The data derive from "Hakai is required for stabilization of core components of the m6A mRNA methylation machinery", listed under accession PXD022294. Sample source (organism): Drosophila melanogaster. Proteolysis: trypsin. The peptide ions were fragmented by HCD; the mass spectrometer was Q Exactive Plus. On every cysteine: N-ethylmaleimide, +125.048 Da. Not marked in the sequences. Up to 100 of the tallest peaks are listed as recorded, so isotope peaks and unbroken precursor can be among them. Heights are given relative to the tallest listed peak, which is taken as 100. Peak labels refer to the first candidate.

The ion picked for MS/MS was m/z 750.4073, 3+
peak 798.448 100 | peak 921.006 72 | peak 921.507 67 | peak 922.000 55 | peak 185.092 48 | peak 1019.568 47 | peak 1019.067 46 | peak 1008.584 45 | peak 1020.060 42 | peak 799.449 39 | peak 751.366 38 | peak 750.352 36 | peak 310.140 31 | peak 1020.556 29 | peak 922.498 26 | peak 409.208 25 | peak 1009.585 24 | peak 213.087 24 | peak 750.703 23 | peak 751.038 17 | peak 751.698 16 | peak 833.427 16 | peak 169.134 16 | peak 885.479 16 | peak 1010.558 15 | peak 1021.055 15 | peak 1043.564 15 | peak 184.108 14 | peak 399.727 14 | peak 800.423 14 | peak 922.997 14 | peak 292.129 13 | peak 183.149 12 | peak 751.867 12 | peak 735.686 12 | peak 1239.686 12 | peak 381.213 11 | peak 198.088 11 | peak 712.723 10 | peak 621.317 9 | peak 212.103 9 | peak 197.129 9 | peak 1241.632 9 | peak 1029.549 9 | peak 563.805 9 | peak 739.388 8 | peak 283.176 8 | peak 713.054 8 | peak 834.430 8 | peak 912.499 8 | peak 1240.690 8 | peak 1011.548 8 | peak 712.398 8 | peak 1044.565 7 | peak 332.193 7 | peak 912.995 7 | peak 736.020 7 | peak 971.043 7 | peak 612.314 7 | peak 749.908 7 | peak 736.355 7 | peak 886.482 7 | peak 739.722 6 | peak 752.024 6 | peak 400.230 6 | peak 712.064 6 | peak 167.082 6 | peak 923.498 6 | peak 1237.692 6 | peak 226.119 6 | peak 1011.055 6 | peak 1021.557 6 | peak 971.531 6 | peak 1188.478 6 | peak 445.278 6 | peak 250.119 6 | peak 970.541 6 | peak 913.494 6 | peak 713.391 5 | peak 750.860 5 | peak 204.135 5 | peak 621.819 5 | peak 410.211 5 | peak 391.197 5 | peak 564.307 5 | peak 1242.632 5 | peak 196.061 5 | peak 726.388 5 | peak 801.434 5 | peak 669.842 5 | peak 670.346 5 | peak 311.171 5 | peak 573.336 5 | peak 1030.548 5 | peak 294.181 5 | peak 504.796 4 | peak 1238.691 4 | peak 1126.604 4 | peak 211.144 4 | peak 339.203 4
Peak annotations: 798.45 is y7, 921.01 is y16++, 921.51 is y16++ isotope, 185.09 is a2, 1019.57 is y18++ isotope, 1019.07 is y18++, 1008.58 is y9, 799.45 is y7 isotope, 310.14 is b3, 409.21 is b4, 1009.59 is y9 isotope, 213.09 is b2, 169.13 is int PV-CO, 1010.56 is y18-NH3++, 399.73 is y7++, 292.13 is b3-H2O, 183.15 is int PI-CO, 381.21 is a4, 621.32 is b11++, 197.13 is int PV, 1241.63 is b11, 912.50 is y16-NH3++, 1011.55 is y18-NH3++ 2nd isotope, 712.40 is y19+++ isotope, 332.19 is y3, 913.00 is y16-NH3++ isotope, 971.04 is y17++ isotope, 612.31 is b11-H2O++, 400.23 is y7++ isotope, 712.06 is y19+++, 1237.69 is y11, 226.12 is int PQ, 1011.06 is y18-NH3++ isotope, 445.28 is y4, 970.54 is y17++, 913.49 is y16-NH3++ 2nd isotope, 204.14 is y2, 621.82 is b11++ isotope, 410.21 is b4 isotope, 391.20 is b4-H2O, 1242.63 is b11 isotope, 196.06 is b2-NH3, 726.39 is b13++, 669.84 is b12++, 670.35 is b12++ isotope, 573.34 is y5, 294.18 is int PPV, 504.80 is y9++, 1238.69 is y11 isotope, 211.14 is int PI, 339.20 is int PQL
Possible sequences: {"N(deam)PPVPQLHQTQPIPQQLQGK": "probable"}
Modifications: deamidation on N1
Elemental formula: C100H161N29O30
Intensity explained: 58%
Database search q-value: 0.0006
From protein: Polyadenylate-binding protein (pAbp, P21187)
Location: 531-550
Precursor neutral mass: 2248.200 Da
Residues whose order the peaks leave open: P5-Q9, T10-Q11, P14-Q15, G19-K20